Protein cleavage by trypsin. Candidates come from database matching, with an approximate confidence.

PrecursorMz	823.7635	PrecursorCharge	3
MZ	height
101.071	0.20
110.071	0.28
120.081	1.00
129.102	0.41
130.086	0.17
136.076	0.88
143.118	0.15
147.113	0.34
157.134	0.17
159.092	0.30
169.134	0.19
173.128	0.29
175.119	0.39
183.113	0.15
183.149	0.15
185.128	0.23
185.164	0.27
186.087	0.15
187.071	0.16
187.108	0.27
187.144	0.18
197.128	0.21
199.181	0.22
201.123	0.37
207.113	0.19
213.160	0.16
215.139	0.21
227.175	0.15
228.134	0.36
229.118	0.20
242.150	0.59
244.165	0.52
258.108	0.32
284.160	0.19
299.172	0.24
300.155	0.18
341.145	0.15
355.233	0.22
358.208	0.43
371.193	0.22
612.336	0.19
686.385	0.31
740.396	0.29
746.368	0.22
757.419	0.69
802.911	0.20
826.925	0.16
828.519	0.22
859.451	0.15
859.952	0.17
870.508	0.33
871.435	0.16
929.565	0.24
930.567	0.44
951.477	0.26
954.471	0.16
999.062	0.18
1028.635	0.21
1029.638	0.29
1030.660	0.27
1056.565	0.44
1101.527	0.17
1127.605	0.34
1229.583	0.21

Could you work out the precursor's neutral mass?
2468.269 Da [(m/z − 1.00728) × 3].

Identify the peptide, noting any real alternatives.
LQIQEQMTEQIADAIANTINPK, 0.99

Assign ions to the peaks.
147.113 [y(1)], 244.165 [y(2)], 358.208 [y(3)], 686.385 [y(6)], 757.419 [y(7)], 870.508 [y(8)], 1056.565 [y(10)], 1127.605 [y(11)], 242.150 [b(2)], 355.233 [b(3)], 612.336 [b(5)], 740.396 [b(6)], 871.435 [b(7)], 1101.527 [b(9)], 1229.583 [b(10)], 129.102 [y(1)-18], 130.086 [y(1)-17], 954.471 [b(8)-18], 258.108 [int ADA], 299.172 [int IAN], 300.155 [int IAD], 371.193 [int IQE], 101.071 [Q immonium]

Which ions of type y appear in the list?
y1, y2, y3, y6, y7, y8, y10 and y11.

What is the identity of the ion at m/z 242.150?
The signal at m/z 242.150 is annotated b(2): the first 2 residues (LQ), charge 1+.